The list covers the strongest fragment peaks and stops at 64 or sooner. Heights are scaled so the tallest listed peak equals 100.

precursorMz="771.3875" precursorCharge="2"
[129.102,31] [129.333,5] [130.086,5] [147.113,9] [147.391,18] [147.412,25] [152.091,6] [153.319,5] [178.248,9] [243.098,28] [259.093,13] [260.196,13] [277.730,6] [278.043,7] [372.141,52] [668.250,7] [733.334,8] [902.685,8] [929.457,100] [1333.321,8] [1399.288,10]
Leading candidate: [Acetyl]-AEELKPVNEDDLK - confident
PTMs: acetylation on the N-terminus | Chemical formula: C66H108N16O26 | Monoisotopic mass: 1540.7621 Da | Bonds covered: 6 of 12 | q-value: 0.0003 | Protein: CRAL-TRIO domain-containing protein C3H8.02 (LOC113508416, A0A7E5X3M3) | Position in protein: 2-14 | Protein's organism: Trichoplusia ni | Neutral mass: 1540.760 Da | Stretches of unproven order: A1-E2, L4-K5, P6-V7, N8-D11
Matched peaks: 129.10 -> y1-H2O; 130.09 -> y1-NH3; 147.11 -> y1; 243.10 -> b2; 259.09 -> internal EE; 260.20 -> y2; 372.14 -> b3; 733.33 -> y6; 929.46 -> y8

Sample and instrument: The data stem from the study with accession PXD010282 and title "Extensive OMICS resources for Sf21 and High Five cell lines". Species listed for the study: Spodoptera frugiperda and Trichoplusia ni. Digested with trypsin. Fragments with a clear isotope pattern were recalculated as singly charged ions.